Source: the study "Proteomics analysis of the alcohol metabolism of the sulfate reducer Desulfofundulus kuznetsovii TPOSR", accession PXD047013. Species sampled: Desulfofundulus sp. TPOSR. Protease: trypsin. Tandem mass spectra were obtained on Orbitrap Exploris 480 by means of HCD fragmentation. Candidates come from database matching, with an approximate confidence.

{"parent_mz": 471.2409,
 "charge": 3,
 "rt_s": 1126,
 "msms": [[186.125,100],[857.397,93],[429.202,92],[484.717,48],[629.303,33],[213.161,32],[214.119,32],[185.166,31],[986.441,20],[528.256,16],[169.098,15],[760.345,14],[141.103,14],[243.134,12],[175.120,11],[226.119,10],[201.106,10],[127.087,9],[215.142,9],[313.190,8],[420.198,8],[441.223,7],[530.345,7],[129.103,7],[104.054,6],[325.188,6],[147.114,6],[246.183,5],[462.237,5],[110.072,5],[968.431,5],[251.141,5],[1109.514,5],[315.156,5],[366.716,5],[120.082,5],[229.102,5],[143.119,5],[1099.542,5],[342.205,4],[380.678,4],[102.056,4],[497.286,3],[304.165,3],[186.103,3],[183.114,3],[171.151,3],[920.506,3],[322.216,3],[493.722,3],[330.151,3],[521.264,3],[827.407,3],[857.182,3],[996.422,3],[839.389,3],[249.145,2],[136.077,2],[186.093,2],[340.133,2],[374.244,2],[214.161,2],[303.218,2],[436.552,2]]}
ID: NVVLEPMTSHER
Confidence in the match: near certain
Close rivals: none
Chemical formula: C59H98N18O20S; Share of listed intensity explained: 80%; Backbone bonds with an ion: 10 of 11; Residues whose order the peaks leave open: N1-V2
Fragment ions:
186.125: a(2)
857.397: y(7)
429.202: y(7)^2
484.717: y(8)-H2O^2
629.303: y(5)
213.161: int(VL)
214.119: b(2)
185.166: int(VL-CO)
986.441: y(8)
528.256: y(4)
760.345: y(6)
243.134: int(LE)
175.120: y(1)
201.106: int(PM-CO)
215.142: int(LE-CO)
313.190: b(3)
420.198: y(7)-H2O^2
441.223: y(3)
104.054: imm. M
110.072: imm. H
968.431: y(8)-H2O
315.156: y(5)^2
229.102: int(PM)
342.205: int(VLE)
380.678: y(6)^2
102.056: imm. E
304.165: y(2)
493.722: y(8)^2
330.151: int(PMT)
839.389: y(7)-H2O